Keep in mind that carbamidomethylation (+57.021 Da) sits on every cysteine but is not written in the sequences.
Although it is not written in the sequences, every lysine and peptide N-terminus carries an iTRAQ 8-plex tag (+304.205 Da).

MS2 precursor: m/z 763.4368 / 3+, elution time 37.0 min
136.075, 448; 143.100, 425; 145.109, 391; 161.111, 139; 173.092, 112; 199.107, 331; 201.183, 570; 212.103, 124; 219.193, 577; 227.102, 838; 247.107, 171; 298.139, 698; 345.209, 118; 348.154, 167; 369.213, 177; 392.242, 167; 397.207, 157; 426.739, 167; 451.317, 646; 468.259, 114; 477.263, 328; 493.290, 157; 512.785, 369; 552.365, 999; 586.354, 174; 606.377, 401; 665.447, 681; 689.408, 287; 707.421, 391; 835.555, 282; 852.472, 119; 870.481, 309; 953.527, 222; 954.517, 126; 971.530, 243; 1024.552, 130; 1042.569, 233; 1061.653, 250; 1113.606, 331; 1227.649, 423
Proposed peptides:
#1 STLTYTAANPEAVITK, confident, 99%
Mods: only the fixed ones; Calculated mass: 2287.2885 Da; Explained intensity: 69%; Bond coverage: 13 of 15; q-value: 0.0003; Residues whose order the peaks leave open: P10-E11, A12-V13
Ions assigned: y1 = 451.317, y2 = 552.365, y3 = 665.447, y5 = 835.555, y7 = 1061.653, b1 = 392.242, b2 = 493.290, b3 = 606.377, b4 = 707.421, b5 = 870.481, b6 = 971.530, b7 = 1042.569, b8 = 1113.606, b9 = 1227.649, b4-H2O = 689.408, b5-H2O = 852.472, b6-H2O = 953.527, b7-H2O = 1024.552, int. TA = 173.092, int. PE-CO = 199.107, int. NP = 212.103, int. PE = 227.102, int. PEA = 298.139, int. PEAV = 397.207, immonium Y = 136.075

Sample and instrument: Protease: trypsin. The experiment used Q Exactive as its mass spectrometer.